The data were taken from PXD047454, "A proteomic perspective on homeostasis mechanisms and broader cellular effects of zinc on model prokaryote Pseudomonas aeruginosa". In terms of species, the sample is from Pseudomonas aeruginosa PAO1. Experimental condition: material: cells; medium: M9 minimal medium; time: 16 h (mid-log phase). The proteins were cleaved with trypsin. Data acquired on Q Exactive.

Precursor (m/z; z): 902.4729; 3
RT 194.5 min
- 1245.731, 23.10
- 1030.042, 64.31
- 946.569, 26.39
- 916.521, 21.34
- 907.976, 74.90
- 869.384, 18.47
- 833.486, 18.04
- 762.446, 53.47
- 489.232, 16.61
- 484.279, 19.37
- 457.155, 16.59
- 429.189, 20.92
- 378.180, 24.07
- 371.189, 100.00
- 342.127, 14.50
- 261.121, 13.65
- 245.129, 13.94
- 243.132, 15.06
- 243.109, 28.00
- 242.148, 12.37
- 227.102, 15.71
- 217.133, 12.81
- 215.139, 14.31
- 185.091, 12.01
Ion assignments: y6 762.446, y7 +A 833.486, y8 +L 946.569, y11 +AEV 1245.731, y16^2+ 907.976, y18^2+ +PF 1030.042, b2 +IE 243.132, b3 +Q 371.189, b4 +L 484.279, a2 215.139, internal PF-CO 217.133, internal PE 227.102, internal QL 242.148, internal PF 245.129, internal YP 261.121, internal PED 342.127, internal PEDD 457.155
First choice: IEQLYPFPEDDLAEVLAPYKNLK (90%)
Explained intensity: 78%
Bonds covered: 9 of 22
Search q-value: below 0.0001
Order not fixed by the main ion series: I1-E2, P6-F7, P8-L12, A13-V15, P18-K23